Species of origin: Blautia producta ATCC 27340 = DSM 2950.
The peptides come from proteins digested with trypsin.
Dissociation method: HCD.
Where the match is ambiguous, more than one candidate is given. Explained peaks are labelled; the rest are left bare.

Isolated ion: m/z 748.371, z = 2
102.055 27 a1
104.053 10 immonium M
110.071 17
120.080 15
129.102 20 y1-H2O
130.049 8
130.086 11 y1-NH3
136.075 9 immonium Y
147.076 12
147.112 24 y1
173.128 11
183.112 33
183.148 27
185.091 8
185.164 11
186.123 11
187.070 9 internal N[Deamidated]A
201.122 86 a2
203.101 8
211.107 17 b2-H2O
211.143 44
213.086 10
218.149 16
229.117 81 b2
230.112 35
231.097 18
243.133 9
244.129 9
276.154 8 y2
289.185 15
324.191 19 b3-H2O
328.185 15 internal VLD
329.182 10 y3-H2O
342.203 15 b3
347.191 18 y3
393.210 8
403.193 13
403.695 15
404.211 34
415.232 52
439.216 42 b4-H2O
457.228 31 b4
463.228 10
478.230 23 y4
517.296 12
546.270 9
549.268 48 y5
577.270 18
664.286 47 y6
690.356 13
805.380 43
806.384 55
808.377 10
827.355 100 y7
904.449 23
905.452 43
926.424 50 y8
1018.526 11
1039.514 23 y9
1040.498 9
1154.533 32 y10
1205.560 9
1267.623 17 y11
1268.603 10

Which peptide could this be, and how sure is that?
EVLDLVYN[Deamidated]AMAEK [99%]

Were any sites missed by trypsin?
None were missed.

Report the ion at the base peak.
m/z 827.355, ion y7, the last 7 residues (YNAMAEK), charge 1+.